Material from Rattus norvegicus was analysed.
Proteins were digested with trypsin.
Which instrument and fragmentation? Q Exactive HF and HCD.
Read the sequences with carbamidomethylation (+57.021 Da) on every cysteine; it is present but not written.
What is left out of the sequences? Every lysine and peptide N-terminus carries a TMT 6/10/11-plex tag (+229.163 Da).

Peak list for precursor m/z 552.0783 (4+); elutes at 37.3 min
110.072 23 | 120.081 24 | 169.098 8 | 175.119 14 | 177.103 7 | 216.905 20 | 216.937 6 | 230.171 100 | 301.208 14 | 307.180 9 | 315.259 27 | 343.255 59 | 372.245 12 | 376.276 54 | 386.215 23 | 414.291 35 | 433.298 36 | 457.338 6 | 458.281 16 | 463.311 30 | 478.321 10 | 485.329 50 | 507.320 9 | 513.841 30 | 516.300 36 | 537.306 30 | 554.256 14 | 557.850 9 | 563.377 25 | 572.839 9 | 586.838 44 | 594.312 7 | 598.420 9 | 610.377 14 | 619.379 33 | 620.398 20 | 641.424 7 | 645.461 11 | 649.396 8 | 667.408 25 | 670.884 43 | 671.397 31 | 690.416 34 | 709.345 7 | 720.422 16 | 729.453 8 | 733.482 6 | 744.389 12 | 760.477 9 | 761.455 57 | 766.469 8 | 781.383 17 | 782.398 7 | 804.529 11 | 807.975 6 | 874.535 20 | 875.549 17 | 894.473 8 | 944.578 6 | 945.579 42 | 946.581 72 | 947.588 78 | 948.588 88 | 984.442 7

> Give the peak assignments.
y1 at 376.276, y2 at 463.311, y3 at 610.377, y4 at 667.408, y5 at 766.469, b5 2+ at 537.306, b6 2+ at 586.838, b8 2+ at 670.884, b9 2+ at 720.422, y4-H2O at 649.396, y9-H2O 2+ at 557.850, F immonium at 120.081, tag ion at 230.171

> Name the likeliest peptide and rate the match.
  KDENQVPAVVGFSK [0.99]

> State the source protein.
Nidogen-1 (Nid1, P08460), residues 120 to 133; number of other genes with the same peptide: 1.

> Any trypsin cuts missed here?
Uncut after K1; total 1.

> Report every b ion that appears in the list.
b5, b6, b8 and b9.